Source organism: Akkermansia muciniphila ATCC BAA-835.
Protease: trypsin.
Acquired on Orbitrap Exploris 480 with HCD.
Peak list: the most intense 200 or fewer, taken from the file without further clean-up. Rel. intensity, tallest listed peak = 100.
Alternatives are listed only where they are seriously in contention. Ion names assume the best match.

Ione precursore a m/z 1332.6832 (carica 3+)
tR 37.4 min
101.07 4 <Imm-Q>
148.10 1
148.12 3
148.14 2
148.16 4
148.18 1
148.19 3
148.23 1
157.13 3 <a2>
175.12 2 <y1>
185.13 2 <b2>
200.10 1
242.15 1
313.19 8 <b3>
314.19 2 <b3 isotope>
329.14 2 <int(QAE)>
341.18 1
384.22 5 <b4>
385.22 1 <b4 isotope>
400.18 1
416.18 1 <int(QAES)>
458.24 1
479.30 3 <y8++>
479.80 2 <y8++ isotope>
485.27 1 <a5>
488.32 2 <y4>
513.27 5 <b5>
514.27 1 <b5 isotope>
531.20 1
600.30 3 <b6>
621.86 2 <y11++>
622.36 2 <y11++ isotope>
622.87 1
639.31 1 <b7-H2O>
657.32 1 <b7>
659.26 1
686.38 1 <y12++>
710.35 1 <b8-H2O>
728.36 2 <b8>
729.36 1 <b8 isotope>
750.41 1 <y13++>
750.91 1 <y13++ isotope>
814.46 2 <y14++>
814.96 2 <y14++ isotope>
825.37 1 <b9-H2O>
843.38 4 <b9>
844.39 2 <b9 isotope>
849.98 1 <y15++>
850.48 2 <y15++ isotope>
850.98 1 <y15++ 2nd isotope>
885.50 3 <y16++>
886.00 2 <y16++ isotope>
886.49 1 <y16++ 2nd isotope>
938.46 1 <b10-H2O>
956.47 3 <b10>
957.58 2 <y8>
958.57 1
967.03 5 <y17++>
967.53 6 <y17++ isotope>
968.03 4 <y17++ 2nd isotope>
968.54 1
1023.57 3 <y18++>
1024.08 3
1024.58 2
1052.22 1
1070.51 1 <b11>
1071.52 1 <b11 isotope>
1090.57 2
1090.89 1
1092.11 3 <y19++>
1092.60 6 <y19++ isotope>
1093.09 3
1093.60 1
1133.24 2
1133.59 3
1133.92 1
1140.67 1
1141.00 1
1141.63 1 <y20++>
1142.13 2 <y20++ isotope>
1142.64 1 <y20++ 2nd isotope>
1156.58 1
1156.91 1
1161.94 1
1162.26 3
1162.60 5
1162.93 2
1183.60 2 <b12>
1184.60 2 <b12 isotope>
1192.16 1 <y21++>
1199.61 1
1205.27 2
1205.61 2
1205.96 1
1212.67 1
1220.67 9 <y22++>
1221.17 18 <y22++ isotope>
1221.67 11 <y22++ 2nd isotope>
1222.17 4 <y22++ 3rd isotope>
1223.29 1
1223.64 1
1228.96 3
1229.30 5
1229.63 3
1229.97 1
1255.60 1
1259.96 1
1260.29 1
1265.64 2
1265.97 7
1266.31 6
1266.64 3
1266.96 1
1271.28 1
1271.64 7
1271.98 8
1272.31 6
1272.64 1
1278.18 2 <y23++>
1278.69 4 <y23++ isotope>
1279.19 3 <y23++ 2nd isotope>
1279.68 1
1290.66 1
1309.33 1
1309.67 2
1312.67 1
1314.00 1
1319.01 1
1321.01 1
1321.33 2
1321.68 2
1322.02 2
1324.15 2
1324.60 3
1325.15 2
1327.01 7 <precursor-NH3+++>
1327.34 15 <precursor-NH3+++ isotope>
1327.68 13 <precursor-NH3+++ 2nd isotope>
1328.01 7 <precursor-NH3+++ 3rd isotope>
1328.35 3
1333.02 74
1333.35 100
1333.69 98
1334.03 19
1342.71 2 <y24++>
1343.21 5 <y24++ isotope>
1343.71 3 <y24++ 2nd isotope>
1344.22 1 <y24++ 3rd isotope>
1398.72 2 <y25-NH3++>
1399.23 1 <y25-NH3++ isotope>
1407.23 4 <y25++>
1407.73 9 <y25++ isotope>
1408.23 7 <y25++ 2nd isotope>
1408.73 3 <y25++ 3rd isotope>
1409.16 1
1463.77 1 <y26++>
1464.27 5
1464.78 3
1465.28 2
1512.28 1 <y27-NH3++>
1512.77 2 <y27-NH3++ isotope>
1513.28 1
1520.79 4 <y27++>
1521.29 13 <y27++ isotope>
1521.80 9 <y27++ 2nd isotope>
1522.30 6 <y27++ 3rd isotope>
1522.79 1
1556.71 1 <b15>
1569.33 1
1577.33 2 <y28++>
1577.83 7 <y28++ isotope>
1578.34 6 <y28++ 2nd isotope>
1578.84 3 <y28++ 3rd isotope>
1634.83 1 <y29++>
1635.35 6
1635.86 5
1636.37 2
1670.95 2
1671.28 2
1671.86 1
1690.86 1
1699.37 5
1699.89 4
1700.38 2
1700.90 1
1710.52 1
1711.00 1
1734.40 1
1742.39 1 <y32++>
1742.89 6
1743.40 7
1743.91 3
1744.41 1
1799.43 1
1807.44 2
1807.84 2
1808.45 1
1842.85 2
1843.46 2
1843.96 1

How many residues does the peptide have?
37 residues long.

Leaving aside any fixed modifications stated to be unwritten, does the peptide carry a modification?
No.

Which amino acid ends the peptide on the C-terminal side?
R, that is, arginine.

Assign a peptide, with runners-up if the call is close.
- AIQAESGADINIEEDGTVHIYAAKQEGLDRALELVTR (0.99)

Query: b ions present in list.
b2, b3, b4, b5, b6, b7, b8, b9, b10, b11, b12 and b15.

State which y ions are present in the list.
y1, y4, y8, y11, y12, y13, y14, y15, y16, y17, y18, y19, y20, y21, y22, y23, y24, y25, y26, y27, y28, y29 and y32.

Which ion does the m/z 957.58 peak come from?
The ion observed at m/z 957.58 is y8. It represents the last 8 residues (RALELVTR), charge 1+.

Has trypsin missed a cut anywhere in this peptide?
The missed-cleavage count is 2, with no cut after K24 and R30.